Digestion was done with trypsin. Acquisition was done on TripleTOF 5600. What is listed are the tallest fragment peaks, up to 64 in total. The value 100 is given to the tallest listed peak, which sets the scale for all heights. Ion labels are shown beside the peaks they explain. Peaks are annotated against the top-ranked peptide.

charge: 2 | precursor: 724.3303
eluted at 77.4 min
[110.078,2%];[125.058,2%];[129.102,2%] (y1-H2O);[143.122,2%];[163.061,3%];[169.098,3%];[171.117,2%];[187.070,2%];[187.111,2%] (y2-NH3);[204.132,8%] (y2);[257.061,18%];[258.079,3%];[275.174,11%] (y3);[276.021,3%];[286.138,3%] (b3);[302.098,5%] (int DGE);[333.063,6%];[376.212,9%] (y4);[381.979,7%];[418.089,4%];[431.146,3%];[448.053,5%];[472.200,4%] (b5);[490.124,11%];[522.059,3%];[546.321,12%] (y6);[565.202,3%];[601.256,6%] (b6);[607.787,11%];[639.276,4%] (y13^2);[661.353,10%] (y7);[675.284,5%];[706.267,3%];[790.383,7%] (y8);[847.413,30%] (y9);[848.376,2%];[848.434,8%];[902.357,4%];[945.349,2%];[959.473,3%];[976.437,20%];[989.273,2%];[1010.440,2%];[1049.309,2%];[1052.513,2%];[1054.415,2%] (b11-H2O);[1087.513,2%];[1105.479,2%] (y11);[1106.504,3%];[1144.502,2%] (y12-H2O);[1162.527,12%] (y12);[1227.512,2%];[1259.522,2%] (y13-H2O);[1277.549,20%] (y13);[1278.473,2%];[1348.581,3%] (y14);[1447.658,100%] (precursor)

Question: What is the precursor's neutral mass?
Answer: Applying (m/z − 1.00728) × 2 yields 1446.646 Da.

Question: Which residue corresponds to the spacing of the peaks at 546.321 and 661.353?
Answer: The spacing comes out at 115.032. That corresponds to aspartate (D), residue mass 115.027.

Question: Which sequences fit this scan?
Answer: VADGEEGEDGLTAGK
Certainty: confident

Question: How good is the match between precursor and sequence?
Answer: m/z calculated: 724.3310. Resulting error: -1.0 ppm.

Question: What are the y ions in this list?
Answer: y2, y3, y4, y6, y7, y8, y9, y11, y12, y13 and y14.

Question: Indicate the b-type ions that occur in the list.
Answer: b3, b5 and b6.

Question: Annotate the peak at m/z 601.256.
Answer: You are looking at b6 at m/z 601.256, which corresponds to the first 6 residues (VADGEE), charge 1+.